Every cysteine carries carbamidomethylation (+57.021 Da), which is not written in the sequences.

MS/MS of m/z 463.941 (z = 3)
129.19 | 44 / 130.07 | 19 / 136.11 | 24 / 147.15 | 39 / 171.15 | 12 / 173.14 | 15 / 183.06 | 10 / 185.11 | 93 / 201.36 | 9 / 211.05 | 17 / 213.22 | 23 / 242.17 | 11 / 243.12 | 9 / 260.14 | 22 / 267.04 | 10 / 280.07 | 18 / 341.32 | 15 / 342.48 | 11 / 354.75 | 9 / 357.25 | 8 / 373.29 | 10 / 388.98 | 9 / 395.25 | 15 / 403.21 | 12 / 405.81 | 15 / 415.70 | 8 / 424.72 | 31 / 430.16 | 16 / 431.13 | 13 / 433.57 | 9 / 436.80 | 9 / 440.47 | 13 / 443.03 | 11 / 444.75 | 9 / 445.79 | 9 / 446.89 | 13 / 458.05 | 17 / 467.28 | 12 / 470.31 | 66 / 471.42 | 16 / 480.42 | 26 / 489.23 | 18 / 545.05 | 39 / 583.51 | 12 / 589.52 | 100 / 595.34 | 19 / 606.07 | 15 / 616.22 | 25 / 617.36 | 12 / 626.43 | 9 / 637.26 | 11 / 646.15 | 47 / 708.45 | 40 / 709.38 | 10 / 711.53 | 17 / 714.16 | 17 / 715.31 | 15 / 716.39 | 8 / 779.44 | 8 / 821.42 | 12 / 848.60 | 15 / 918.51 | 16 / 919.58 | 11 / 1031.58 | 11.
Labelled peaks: 147.15 = y1 +K | 260.14 = y2 +L | 373.29 = y3 +L | 470.31 = y4 +P | 583.51 = y5 +I | 711.53 = y6 +Q | 848.60 = y7 +H | 424.72 = y7++ | 489.23 = y8++ +E | 589.52 = y10++ +AE | 646.15 = y11++ +L | 213.22 = b2 +VL | 129.19 = y1-H2O | 242.17 = y2-H2O | 545.05 = y9-H2O++ | 185.11 = a2 | 395.25 = b4-H2O or b7-H2O++ | 458.05 = precursor-H2O+++ | 471.42 = y4 M+1
Likeliest peptide: VLAEEHQIPLLK, 99%
Monoisotopic mass: 1388.8028 Da | Share of listed intensity explained: 51% | Measured neutral mass: 1388.801 Da

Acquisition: The material is from Methylorubrum extorquens PA1. Conditions of this sample: strain: PA1; material: bacterial cells. Peptides were produced with trypsin as the protease. The spectra come from Orbitrap Fusion, and fragmentation was by HCD. Expect fragment mass errors of up to 0.5 m/z.